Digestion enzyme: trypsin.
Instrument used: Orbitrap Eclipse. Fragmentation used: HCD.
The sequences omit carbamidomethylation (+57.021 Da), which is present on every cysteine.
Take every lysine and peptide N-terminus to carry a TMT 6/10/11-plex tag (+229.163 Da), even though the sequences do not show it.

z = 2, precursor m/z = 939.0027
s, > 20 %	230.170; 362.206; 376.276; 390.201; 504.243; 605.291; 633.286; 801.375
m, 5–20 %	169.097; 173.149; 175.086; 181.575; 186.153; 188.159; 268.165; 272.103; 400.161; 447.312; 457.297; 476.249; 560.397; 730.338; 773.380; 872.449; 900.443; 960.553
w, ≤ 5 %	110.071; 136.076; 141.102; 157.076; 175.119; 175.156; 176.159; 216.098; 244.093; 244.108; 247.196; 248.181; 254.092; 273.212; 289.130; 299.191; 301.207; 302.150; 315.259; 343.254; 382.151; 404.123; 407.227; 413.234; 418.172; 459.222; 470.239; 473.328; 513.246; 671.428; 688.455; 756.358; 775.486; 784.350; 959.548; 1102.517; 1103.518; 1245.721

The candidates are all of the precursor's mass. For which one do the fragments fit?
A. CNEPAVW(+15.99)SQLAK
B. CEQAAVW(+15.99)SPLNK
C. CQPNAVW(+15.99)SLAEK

Choice A, CNEPAVW(+15.99)SQLAK.

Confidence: fairly high
Peak assignments:
y1 376.276
y2 447.312
y3 560.397
y4 688.455
y5 775.486
b1 390.201
b2 504.243
b3 633.286
b4 730.338
b5 801.375
b6 900.443
b7 1102.517
y4-NH3 671.428
y6-H2O 959.548
b5-NH3 784.350
a1 362.206
a2 476.249
a3 605.291
a5 773.380
a6 872.449
int(PA-CO) 141.102
int(PA) 169.097
int(SQ) 216.098
int(NE) 244.093
int(PAV) 268.165
int(VW(+15.99)) 302.150
int(W(+15.99)SQ-H2O) 400.161
int(W(+15.99)SQ) 418.172
int(PAVW(+15.99)) 470.239
intact tag 230.170